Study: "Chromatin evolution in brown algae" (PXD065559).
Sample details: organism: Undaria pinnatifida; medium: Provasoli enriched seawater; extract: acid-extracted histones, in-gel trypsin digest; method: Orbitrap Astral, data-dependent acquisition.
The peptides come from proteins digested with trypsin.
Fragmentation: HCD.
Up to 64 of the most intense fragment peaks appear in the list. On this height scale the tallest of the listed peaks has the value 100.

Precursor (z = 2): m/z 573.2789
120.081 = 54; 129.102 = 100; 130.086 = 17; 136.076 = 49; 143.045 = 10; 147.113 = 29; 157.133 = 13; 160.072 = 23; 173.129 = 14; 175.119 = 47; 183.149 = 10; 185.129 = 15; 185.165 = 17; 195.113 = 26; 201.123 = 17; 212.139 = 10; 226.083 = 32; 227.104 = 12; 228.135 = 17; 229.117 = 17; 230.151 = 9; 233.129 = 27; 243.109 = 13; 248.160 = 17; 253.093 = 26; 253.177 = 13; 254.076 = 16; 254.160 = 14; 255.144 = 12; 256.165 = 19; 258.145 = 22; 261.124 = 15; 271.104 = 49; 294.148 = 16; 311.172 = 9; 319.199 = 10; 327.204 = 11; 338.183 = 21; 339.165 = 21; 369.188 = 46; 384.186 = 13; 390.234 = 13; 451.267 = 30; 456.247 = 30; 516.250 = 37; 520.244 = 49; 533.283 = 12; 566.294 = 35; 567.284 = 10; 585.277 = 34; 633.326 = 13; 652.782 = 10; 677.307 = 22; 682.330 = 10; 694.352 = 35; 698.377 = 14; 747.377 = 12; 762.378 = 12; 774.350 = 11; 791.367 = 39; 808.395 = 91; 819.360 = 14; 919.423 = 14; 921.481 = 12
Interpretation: [+27.9949]-NQLELPEM[+15.9949]K, 0.85
PTMs: formylation on the N-terminus and oxidation on M8; Formula: C48H80N12O18S; Precursor error: -0.2 ppm; Cleavages seen: 7 of 8; Observed mass: 1144.543 Da
Matched peaks: 129.102 (y1-H2O+), 130.086 (y1-NH3+), 143.045 (b1+), 147.113 (y1+), 230.151 (y2-CH4SO+), 243.109 (a2+), 253.093 (b2-H2O+), 254.076 (b2-NH3+), 271.104 (b2+), 294.148 (y2+), 384.186 (b3+), 456.247 (y4-CH4SO+), 520.244 (y4+), 633.326 (y5+), 698.377 (y6-CH4SO+), 762.378 (y6+)